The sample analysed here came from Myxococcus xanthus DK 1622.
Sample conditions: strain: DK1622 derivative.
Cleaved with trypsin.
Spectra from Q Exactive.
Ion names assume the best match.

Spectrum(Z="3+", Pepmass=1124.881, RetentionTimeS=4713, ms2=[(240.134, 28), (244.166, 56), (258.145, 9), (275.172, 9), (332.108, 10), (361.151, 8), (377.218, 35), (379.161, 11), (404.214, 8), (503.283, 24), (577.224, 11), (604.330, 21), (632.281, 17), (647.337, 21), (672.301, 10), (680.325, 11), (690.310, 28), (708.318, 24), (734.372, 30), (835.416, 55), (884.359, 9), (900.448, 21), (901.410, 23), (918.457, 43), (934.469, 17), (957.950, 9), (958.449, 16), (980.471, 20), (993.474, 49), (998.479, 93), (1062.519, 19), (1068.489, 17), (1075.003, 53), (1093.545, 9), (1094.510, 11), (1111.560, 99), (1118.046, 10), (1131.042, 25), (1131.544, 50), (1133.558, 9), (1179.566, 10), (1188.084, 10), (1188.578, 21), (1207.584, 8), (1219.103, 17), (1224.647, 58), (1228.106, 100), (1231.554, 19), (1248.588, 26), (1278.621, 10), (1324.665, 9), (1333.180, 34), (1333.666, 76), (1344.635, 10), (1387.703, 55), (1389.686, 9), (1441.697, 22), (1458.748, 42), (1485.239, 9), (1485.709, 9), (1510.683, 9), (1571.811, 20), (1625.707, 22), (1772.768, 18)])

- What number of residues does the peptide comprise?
  It contains 33 residues.

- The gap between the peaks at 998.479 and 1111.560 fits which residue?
  Difference 113.081, in line with leucine or isoleucine (L/I) (residue mass 113.084).

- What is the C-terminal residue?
  That is lysine (K).

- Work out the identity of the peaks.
  y(2) 244.166
y(5) 503.283
y(7) 647.337
y(8) 734.372
y(9) 835.416
y(10) 998.479
y(11) 1111.560
y(12) 1224.647
y(13) 1387.703
y(14) 1458.748
y(15) 1571.811
y(21)++ 1062.519
y(22)++ 1131.042
y(23)++ 1179.566
y(24)++ 1228.106
y(26)++ 1333.180
b(3) 258.145
b(7) 708.318
b(9) 918.457
b(18)++ 901.410
b(19)++ 957.950
b(20)++ 993.474
b(21)++ 1075.003
b(22)++ 1131.544
b(23)++ 1188.084
y(10)-H2O 980.471
y(11)-H2O 1093.545
y(24)-H2O++ 1219.103
y(26)-NH3++ 1324.665
b(3)-H2O 240.134
b(7)-H2O 690.310
b(9)-H2O 900.448
a(7) 680.325
SGFS internal 379.161
b(19)++ iso1 958.449
b(23)++ iso1 1188.578

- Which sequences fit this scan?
  LSGFSSEPLPPHGAGDHDLAYILYTSGSTGTPK
ID confidence: almost certain, 99%